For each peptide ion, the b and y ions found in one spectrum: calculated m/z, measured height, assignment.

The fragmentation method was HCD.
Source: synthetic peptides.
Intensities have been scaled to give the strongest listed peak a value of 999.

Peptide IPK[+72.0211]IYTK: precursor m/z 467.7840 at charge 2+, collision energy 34
#1 (147.1128 270) y1
#2 (211.1441 41) b2
#3 (248.1605 179) y2
#4 (362.7156 19) y5++
#5 (411.2420 999) y6++
#6 (411.2602 137) b3
#7 (524.3079 225) y4
#8 (524.3442 23) b4
#9 (724.4240 338) y5
#10 (821.4767 669) y6

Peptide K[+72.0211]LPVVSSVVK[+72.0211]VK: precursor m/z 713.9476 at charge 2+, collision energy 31
#1 (147.1128 378) y1
#2 (246.1812 999) y2
#3 (314.2074 245) b2
#4 (411.2602 32) b3
#5 (446.2973 17) y3
#6 (459.2870 12) y8++
#7 (510.3286 28) b4
#8 (545.3657 60) y4
#9 (557.3475 294) y10++
#10 (644.4341 28) y5
#11 (731.4662 85) y6
#12 (818.4982 169) y7
#13 (917.5666 333) y8
#14 (1016.6350 40) y9
#15 (1113.6877 445) y10

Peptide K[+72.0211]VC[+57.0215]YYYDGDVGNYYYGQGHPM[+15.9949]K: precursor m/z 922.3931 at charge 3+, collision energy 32
#1 (147.1128 81) y1
#2 (294.1482 35) y2
#3 (300.1918 242) b2
#4 (391.2010 595) y3
#5 (393.6782 61) b5++
#6 (532.7233 15) b7++
#7 (548.7477 57) y9++
#8 (585.2814 143) y5
#9 (618.7475 30) b9++
#10 (687.3008 999) y11++
#11 (713.3399 30) y6
#12 (715.8115 71) y12++
#13 (770.3614 347) y7
#14 (835.3456 31) b13++
#15 (933.4247 461) y8
#16 (949.4124 20) b6
#17 (1071.9468 45) y18++
#18 (1090.9490 23) b17++
#19 (1096.4880 146) y9
#20 (1373.5942 19) y11
#21 (1430.6157 109) y12
#22 (1529.6842 9) y13

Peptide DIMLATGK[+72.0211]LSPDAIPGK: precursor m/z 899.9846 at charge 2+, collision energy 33
#1 (147.1128 79) y1
#2 (204.1343 135) y2
#3 (229.1183 260) b2
#4 (301.1870 999) y3
#5 (360.1588 253) b3
#6 (414.2711 59) y4
#7 (473.2428 92) b4
#8 (485.3082 34) y5
#9 (544.2800 56) b5
#10 (645.3276 27) b6
#11 (697.3879 112) y7
#12 (702.3491 14) b7
#13 (784.4199 122) y8
#14 (897.5040 72) y9
#15 (902.4652 62) b8
#16 (1015.5493 17) b9
#17 (1097.6201 29) y10
#18 (1102.5813 11) b10
#19 (1154.6416 89) y11
#20 (1255.6892 90) y12
#21 (1326.7263 70) y13
#22 (1385.6981 8) b13
#23 (1439.8104 15) y14

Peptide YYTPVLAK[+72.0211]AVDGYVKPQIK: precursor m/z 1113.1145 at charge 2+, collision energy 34
#1 (147.1128 388) y1
#2 (260.1969 183) y2
#3 (327.1339 262) b2
#4 (428.1816 162) b3
#5 (485.3082 999) y4
#6 (613.4032 364) y5
#7 (932.5564 307) y8
#8 (1008.5400 153) b8
#9 (1047.5834 237) y9
#10 (1146.6517 214) y10
#11 (1217.6888 502) y11
#12 (1417.8049 385) y12
#13 (1488.8420 385) y13
#14 (1601.9261 164) y14

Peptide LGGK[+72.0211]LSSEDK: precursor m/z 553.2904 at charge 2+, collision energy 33
#1 (147.1128 550) y1
#2 (171.1128 192) b2
#3 (228.1343 50) b3
#4 (262.1397 169) y2
#5 (391.1823 32) y3
#6 (428.2504 152) b4
#7 (439.7269 20) y7++
#8 (468.2376 35) y8++
#9 (478.2144 151) y4
#10 (480.2376 21) b9++
#11 (496.7484 246) y9++
#12 (541.3344 22) b5
#13 (565.2464 496) y5
#14 (678.3304 552) y6
#15 (878.4465 95) y7
#16 (935.4680 280) y8
#17 (992.4895 999) y9

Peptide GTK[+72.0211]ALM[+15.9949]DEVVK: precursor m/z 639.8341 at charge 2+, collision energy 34
#1 (147.1128 453) y1
#2 (159.0764 999) b2
#3 (246.1812 206) y2
#4 (272.1605 144) b5++
#5 (345.2496 79) y3
#6 (359.1925 171) b3
#7 (430.2296 112) b4
#8 (474.2922 131) y4
#9 (517.2471 123) b9++
#10 (560.7996 89) y9++
#11 (589.3192 166) y5
#12 (736.3546 561) y6
#13 (849.4387 503) y7
#14 (920.4758 681) y8
#15 (1120.5918 348) y9

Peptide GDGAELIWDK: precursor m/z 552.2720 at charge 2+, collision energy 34
#1 (147.1128 463) y1
#2 (173.0557 538) b2
#3 (230.0771 450) b3
#4 (262.1397 559) y2
#5 (301.1143 102) b4
#6 (430.1569 56) b5
#7 (448.2191 999) y3
#8 (561.3031 622) y4
#9 (674.3872 530) y5
#10 (803.4298 761) y6
#11 (874.4669 138) y7
#12 (931.4883 340) y8

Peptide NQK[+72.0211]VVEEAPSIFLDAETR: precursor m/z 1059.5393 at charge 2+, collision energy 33
#1 (175.1190 520) y1
#2 (243.1088 195) b2
#3 (276.1666 217) y2
#4 (443.2249 999) b3
#5 (476.2463 384) y4
#6 (542.2933 302) b4
#7 (591.2733 61) y5
#8 (641.3617 64) b5
#9 (851.4258 175) y7
#10 (1148.5946 918) y10
#11 (1219.6317 405) y11
#12 (1348.6743 369) y12
#13 (1477.7169 458) y13
#14 (1576.7853 499) y14
#15 (1675.8538 189) y15

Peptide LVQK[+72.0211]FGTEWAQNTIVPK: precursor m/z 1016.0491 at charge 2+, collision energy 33
#1 (147.1128 258) y1
#2 (213.1598 283) b2
#3 (244.1656 999) y2
#4 (341.2183 374) b3
#5 (343.2340 259) y3
#6 (541.3344 215) b4
#7 (799.4672 90) y7
#8 (870.5043 105) y8
#9 (1056.5836 119) y9
#10 (1343.6954 138) y12
#11 (1360.6896 154) b11
#12 (1474.7325 91) b12

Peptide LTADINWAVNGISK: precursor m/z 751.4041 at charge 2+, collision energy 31
#1 (147.1128 489) y1
#2 (215.1390 999) b2
#3 (234.1448 859) y2
#4 (286.1761 50) b3
#5 (347.2289 15) y3
#6 (401.2031 844) b4
#7 (404.2504 138) y4
#8 (514.2871 133) b5
#9 (518.2933 516) y5
#10 (617.3617 522) y6
#11 (628.3301 29) b6
#12 (688.3988 547) y7
#13 (874.4781 824) y8
#14 (988.5211 780) y9
#15 (1101.6051 191) y10
#16 (1216.6321 55) y11
#17 (1287.6692 468) y12
#18 (1355.6954 16) b13

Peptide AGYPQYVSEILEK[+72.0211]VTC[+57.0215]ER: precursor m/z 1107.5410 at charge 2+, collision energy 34
#1 (129.0659 50) b2
#2 (175.1190 365) y1
#3 (292.1292 161) b3
#4 (304.1616 70) y2
#5 (389.1819 999) b4
#6 (517.2405 116) b5
#7 (680.3038 141) b6
#8 (779.3723 62) b7
#9 (1350.6576 202) b12

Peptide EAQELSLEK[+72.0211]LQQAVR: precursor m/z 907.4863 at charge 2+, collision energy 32
#1 (175.1190 426) y1
#2 (274.1874 105) y2
#3 (329.1456 323) b3
#4 (345.2245 212) y3
#5 (458.1881 228) b4
#6 (473.2831 403) y4
#7 (571.2722 99) b5
#8 (601.3416 522) y5
#9 (607.3192 19) b10++
#10 (658.3043 23) b6
#11 (714.4257 414) y6
#12 (771.3883 62) b7
#13 (900.4309 26) b8
#14 (914.5418 434) y7
#15 (1043.5844 427) y8
#16 (1100.5470 26) b9
#17 (1156.6685 447) y9
#18 (1213.6311 10) b10
#19 (1243.7004 999) y10
#20 (1341.6897 35) b11
#21 (1356.7845 271) y11
#22 (1469.7482 22) b12
#23 (1485.8271 85) y12
#24 (1639.8538 21) b14

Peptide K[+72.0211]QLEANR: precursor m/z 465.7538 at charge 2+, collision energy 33
#1 (175.1190 257) y1
#2 (289.1619 57) y2
#3 (301.6665 23) y5++
#4 (329.1819 145) b2
#5 (360.1990 334) y3
#6 (489.2416 854) y4
#7 (602.3256 999) y5